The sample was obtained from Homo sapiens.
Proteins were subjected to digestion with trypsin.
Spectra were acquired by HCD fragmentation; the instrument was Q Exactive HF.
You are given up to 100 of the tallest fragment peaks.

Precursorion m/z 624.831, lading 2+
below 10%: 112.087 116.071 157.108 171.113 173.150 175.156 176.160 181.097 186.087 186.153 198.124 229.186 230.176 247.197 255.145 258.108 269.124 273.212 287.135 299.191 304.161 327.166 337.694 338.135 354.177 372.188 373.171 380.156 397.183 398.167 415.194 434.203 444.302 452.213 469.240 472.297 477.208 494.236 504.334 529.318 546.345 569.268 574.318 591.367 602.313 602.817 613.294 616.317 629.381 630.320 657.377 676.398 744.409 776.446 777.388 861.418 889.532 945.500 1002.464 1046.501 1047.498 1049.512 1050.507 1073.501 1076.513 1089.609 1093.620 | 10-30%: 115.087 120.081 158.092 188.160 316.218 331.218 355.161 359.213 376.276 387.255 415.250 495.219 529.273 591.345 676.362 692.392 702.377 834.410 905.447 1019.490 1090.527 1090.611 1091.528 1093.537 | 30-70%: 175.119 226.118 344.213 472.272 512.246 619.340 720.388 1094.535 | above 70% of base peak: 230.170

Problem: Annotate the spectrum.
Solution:
112.09 Imm-R-17
120.08 Imm-F
157.11 y1-18
158.09 y1-17
175.12 y1
230.17 whole tag
287.14 y2-17
304.16 y2
316.22 a1
327.17 TPQ internal
344.21 b1
355.16 PQE internal
387.26 a2
415.19 y3-17
415.25 b2
472.27 b3
512.25 y4-17
529.27 y4
591.35 a4
602.31 b4-17
613.29 y5-17
616.32 precursor-17^2
619.34 b4
630.32 y5
692.39 a5
702.38 b5-18
720.39 b5
777.39 y6
834.41 y7
905.45 y8
945.50 b7

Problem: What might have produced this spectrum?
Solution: [+229.1629]-NAGFTPQER
Chance of being right: 99%
Another precursor seems to contribute: [+229.1629]-ELGQSQK[+229.1629], charge 2, m/z 624.37; its peaks: y1 376.28, b2 472.30, y2 504.33, b3 529.32, y3 591.37, b4 657.38, b5 744.41, y5 776.45, y6 889.53